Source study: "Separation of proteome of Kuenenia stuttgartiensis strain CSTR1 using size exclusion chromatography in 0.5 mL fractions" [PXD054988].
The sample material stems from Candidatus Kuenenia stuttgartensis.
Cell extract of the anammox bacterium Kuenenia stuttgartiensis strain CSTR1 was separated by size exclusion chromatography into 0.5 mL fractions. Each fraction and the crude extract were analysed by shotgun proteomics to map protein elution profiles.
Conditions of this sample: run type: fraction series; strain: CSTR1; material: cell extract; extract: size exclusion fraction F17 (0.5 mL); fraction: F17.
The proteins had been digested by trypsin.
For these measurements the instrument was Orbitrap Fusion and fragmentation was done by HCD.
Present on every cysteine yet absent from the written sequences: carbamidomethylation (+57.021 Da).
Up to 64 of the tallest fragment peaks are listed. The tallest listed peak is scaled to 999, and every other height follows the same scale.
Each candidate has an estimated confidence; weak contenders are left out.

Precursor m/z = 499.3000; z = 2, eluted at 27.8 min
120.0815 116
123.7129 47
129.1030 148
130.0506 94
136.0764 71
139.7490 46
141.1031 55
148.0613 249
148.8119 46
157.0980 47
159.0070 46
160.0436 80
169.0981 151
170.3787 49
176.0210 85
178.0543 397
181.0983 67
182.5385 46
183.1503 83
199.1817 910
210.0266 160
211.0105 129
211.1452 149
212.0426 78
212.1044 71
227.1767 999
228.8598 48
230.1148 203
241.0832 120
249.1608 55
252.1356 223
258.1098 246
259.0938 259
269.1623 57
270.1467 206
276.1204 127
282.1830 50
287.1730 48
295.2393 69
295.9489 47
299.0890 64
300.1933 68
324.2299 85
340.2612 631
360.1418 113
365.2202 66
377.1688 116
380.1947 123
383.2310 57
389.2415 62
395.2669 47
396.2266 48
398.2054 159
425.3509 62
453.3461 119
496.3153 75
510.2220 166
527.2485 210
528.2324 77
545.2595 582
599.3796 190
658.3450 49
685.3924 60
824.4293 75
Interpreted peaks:
y1-H2O 130.0506
internal-PA-CO 141.1031
y1 148.0613
internal-PA 169.0981
internal-IP-CO 183.1503
a2 199.1817
internal-IP 211.1452
internal-TQ-H2O 212.1044
b2 227.1767
internal-TQ 230.1148
internal-PAT-H2O 252.1356
y2-H2O 258.1098
y2-NH3 259.0938
internal-PAT 270.1467
y2 276.1204
internal-IPA 282.1830
internal-IIP 324.2299
b3 340.2612
y3-NH3 360.1418
y3 377.1688
internal-IPAT 383.2310
internal-IIPA 395.2669
internal-PATQ 398.2054
a4 425.3509
b4 453.3461
y5-H2O 527.2485
y5-NH3 528.2324
y5 545.2595
y6 658.3450
Best match: LIIIPATQE
Certainty: 99%
Mods: none
Molecular formula: C46H80N10O14
Calculated mass: 996.5855 Da
Precursor mass error: -0.1 ppm
Share of listed intensity explained: 67%
Source protein: 3-isopropylmalate dehydratase large subunit (leuC, Q1Q122)
Location: 333-341
Protein's organism: Kuenenia stuttgartiensis
Neutral mass: 996.585 Da
Termini: one end was not made by the enzyme
Order not fixed by the main ion series: P5-A6